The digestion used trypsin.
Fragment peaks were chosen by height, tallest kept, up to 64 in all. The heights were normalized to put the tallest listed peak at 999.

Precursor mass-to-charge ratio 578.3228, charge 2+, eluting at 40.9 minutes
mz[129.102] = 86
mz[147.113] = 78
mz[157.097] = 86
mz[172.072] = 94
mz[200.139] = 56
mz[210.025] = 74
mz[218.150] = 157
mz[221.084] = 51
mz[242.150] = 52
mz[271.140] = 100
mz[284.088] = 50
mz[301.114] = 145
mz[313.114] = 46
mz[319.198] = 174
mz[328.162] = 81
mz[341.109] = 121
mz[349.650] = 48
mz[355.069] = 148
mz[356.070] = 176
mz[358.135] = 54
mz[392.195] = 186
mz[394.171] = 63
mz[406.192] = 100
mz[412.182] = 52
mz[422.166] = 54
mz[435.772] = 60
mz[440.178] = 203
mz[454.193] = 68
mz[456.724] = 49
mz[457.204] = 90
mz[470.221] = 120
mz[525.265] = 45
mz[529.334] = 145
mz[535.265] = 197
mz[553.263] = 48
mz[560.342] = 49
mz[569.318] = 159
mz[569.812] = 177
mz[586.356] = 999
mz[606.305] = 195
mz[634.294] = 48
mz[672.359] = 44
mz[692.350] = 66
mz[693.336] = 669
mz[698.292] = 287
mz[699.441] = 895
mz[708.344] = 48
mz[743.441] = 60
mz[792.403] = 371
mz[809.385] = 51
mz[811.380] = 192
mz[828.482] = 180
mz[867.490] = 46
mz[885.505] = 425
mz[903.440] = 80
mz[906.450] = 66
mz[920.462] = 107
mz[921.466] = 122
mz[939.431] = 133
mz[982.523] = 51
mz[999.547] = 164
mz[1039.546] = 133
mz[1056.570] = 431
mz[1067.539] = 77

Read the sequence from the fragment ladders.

The precursor at m/z 578.3228 with charge 2+ has a neutral mass of 1154.631 Da.

In the y series, reading runs from the C-terminus and begins at water plus a proton (19.018):
y1 147.113: +128.095 = K
y2 218.150: +71.037 = A
y3 319.198: +101.048 = T
y5 529.334: +210.136 = a gap that could be L/I + P
y6 586.356: +57.022 = G
y7 699.441: +113.085 = L/I
y8 828.482: +129.041 = E
y9 885.505: +57.023 = G
y10 999.547: +114.042 = N
y11 1056.570: +57.023 = G
From the final y ion to the full peptide (MH+): 99.07 = V

The b ladder begins at 1.007 (a proton) and is read from the N-terminus:
b(n) 157.097: +156.090 = a gap that could be R, or G + V
b(n) 271.140: +114.043 = N
b(n) 328.162: +57.022 = G
b(n) 457.204: +129.042 = E

Sequence with mass gaps: VGNGELG{210.136}TAK. I and L are not distinguished.

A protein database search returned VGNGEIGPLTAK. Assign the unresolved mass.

- PL: calculated 210.137, observed 210.136
Total: 1154.630 Da calculated, 1154.631 Da from the precursor.

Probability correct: 99%
Annotation:
- a(2)+, 129.102
- y(1)+, 147.113
- b(2)+, 157.097
- GN internal, 172.072
- y(2)-H2O+, 200.139
- y(2)+, 218.150
- b(3)+, 271.140
- NGE internal, 301.114
- y(3)+, 319.198
- b(4)+, 328.162
- GNGE internal, 358.135
- b(5)-NH3+, 440.178
- b(5)+, 457.204
- y(5)+, 529.334
- b(6)-NH3+, 553.263
- precursor-H2O++, 569.318
- precursor-NH3++, 569.812
- y(6)+, 586.356
- y(7)+, 699.441
- y(8)+, 828.482
- y(9)-H2O+, 867.490
- y(9)+, 885.505
- b(10)-NH3+, 921.466
- y(10)-NH3+, 982.523
- y(10)+, 999.547
- y(11)-NH3+, 1039.546
- y(11)+, 1056.570